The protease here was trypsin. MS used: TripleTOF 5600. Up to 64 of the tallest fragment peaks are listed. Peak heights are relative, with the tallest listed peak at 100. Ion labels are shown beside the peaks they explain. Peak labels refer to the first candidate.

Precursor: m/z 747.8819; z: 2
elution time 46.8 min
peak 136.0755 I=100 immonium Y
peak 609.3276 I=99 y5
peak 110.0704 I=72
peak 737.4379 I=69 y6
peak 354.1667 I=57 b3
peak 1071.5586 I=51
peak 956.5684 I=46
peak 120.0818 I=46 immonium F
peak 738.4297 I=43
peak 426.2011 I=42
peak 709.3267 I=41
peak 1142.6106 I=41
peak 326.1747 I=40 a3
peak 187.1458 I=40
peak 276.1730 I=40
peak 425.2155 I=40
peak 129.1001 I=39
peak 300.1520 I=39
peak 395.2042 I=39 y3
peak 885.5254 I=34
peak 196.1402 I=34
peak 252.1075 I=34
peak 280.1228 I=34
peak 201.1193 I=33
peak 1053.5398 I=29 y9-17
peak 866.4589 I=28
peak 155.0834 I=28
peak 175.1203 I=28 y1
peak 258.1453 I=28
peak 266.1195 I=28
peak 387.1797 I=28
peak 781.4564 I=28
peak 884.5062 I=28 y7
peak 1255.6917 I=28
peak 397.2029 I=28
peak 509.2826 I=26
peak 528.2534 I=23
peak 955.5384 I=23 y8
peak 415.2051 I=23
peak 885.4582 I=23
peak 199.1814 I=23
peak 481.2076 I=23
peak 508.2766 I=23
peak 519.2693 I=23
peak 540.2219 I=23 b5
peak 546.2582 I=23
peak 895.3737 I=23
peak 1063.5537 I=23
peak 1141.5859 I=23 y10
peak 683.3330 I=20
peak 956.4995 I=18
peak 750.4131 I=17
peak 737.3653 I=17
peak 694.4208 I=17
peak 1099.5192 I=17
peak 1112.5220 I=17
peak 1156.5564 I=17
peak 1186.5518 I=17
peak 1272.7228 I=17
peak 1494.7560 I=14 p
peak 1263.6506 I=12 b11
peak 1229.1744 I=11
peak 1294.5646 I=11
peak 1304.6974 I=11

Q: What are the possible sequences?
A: (-17.03)-QEIADAFKTLYGR
Estimated probability: 99%

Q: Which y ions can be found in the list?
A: y1, y3, y5, y6, y7, y8 and y10.

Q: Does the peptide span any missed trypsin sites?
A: Missed sites: 1, after K8.